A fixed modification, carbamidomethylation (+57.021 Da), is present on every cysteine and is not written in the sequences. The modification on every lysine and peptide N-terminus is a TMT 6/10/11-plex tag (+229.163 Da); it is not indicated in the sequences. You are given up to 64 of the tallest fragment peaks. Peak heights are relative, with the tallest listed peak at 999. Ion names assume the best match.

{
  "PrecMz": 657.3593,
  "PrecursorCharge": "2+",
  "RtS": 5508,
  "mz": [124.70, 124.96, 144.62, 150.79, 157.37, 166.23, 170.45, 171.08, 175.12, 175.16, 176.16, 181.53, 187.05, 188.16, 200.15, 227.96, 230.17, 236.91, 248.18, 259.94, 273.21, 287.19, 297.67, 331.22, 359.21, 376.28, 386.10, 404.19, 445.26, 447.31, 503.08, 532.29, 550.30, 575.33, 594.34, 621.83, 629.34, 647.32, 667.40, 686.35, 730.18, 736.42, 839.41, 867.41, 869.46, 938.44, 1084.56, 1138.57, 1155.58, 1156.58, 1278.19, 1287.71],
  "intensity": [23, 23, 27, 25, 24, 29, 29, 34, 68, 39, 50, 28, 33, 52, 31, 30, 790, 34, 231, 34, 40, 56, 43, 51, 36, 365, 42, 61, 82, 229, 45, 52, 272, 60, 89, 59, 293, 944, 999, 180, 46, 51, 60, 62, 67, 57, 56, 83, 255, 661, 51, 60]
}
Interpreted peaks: 230.17 = intact tag; 287.19 = b1; 376.28 = y1; 445.26 = b3; 447.31 = y2; 532.29 = b4; 647.32 = b5; 667.40 = y4; 839.41 = a7; 867.41 = b7; 869.46 = y6; 938.44 = b8
Assignment: GGTSN(deam)GYAK - 0.99
Elemental formula: C51[13C]8H94N12[15N]2O19 | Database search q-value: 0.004 | Protein: Collagen alpha-1(XVII) chain (COL17A1, Q9UMD9) | Taxon: Homo sapiens | Measured neutral mass: 1312.704 Da

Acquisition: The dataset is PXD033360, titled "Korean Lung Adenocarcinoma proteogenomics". Material from Homo sapiens was analysed. Experimental condition: material: lung tissue; clinical group: never-smoker lung adenocarcinoma without EGFR or ALK alteration; extract: tryptic peptides, high-pH reversed-phase fraction, global proteome; fraction: 10. Digestion enzyme: trypsin. Note that the data were acquired on Q Exactive with HCD fragmentation.